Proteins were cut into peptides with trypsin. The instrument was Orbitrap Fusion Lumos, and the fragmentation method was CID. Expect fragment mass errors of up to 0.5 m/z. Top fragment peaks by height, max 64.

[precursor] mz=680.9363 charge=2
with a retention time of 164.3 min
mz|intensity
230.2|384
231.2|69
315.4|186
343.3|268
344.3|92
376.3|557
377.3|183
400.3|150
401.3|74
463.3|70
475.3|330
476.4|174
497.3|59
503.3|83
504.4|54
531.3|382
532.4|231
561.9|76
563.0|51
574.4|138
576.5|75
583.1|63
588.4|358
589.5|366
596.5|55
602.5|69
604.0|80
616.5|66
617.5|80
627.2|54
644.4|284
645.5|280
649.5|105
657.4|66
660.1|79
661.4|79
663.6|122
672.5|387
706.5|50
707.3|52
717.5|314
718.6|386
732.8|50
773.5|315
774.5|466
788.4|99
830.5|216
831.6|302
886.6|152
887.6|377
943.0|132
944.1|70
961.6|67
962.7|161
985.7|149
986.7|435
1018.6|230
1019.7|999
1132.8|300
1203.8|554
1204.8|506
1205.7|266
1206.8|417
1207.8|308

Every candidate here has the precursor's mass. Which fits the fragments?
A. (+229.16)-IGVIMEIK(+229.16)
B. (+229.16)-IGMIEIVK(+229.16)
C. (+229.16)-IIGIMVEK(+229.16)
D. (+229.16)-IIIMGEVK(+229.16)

Candidate B. Matched b and y ions stand at 6 for A, 14 for B, 5 for C and 8 for D.

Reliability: 99%
Matched peaks:
a1 315.4
b1 343.3
y1 376.3
y1 13C 377.3
b2 400.3
y2 475.3
a3 503.3
b3 531.3
y3 588.4
a4 616.5
b4 644.4
y4 717.5
b5 773.5
y5 830.5
b6 886.6
y6 961.6
b7 985.7
y7 1018.6